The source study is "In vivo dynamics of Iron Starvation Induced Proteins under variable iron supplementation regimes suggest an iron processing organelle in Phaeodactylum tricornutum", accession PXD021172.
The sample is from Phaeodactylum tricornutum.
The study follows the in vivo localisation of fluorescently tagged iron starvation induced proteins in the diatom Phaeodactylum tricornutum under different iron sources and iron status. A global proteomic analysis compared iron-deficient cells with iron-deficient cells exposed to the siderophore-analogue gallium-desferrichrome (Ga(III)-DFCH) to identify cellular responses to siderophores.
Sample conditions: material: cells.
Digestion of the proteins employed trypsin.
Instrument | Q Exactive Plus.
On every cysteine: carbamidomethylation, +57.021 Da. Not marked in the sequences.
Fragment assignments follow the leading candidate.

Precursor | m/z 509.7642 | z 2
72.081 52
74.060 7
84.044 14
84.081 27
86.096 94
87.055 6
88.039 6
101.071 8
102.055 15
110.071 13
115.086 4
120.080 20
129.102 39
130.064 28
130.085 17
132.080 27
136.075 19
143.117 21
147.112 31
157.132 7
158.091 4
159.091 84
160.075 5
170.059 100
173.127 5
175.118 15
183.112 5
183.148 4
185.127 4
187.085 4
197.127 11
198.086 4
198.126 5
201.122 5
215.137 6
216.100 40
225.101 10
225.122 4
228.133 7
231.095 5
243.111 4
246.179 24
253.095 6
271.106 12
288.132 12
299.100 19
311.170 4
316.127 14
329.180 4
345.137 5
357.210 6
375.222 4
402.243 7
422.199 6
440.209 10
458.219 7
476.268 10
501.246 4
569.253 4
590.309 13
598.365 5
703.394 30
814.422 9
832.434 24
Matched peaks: 147.11 = y1; 246.18 = y2; 375.22 = y3; 476.27 = y4; 590.31 = y5; 703.39 = y6; 832.43 = y7; 316.13 = b2; 129.10 = y1-H2O; 130.09 = y1-NH3; 357.21 = y3-H2O; 814.42 = y7-H2O; 288.13 = a2; 501.25 = p-NH3²⁺; 228.13 = int LN; 231.10 = int TE; 311.17 = int LNT-H2O; 329.18 = int LNT; 345.14 = int NTE; 458.22 = int ELNT; 72.08 = V immonium; 74.06 = T immonium; 84.04 = E-H2O immonium; 84.08 = K-NH3 immonium; 86.10 = L/I immonium; 87.06 = N immonium; 102.06 = E immonium; 159.09 = W immonium
Possible identities: {"WELNTEVK": "very strong, 99%"}
Mods: none | Chemical formula: C46H71N11O15 | Theoretical neutral mass: 1017.5131 Da | Precursor error: +0.7 ppm | Share of listed intensity explained: 56% | Bonds covered: 7 of 7 | Protein's organism: Phaeodactylum tricornutum | Residues whose order the peaks leave open: none